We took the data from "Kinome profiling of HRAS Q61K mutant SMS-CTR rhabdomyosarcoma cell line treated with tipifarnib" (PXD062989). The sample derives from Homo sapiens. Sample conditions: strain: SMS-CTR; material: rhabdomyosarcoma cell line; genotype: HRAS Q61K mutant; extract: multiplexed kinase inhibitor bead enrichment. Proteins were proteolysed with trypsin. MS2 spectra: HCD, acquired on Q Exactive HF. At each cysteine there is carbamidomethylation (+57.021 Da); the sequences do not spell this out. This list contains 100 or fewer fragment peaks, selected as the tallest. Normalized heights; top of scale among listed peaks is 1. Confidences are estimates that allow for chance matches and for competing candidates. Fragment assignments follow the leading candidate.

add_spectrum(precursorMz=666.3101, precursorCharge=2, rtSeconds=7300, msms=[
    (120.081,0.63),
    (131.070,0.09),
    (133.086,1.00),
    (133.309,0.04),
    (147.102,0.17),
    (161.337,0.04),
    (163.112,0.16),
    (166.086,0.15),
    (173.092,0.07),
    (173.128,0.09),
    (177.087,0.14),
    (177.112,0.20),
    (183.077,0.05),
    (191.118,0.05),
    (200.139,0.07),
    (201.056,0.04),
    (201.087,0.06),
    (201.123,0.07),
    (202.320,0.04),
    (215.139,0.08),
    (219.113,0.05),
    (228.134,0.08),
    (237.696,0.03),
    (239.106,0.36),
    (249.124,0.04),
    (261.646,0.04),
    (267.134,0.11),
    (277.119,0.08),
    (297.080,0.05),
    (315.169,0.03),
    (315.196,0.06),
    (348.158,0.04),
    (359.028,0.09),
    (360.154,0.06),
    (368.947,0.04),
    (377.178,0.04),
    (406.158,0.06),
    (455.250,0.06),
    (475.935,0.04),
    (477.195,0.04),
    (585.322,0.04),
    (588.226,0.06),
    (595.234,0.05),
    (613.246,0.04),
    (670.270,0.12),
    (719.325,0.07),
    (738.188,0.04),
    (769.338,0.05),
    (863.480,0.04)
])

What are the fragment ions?
y1 +F 166.086
y2 +T 267.134
b2 +EA 201.087
b3 +F 348.158
b4 +E 477.195
b6 +EL 719.325
y2-H2O 249.124
y3-H2O 377.178
b2-H2O 183.077
b5-H2O 588.226
a2 173.092
int(FEE) 406.158
F immonium 120.081

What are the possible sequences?
EAFEELFAQTF 99%

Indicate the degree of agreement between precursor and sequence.
The deviation from the calculated m/z of 666.3113 is -1.9 ppm.

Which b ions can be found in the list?
b2, b3, b4 and b6.

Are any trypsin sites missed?
Zero missed sites.

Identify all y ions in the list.
y1 and y2.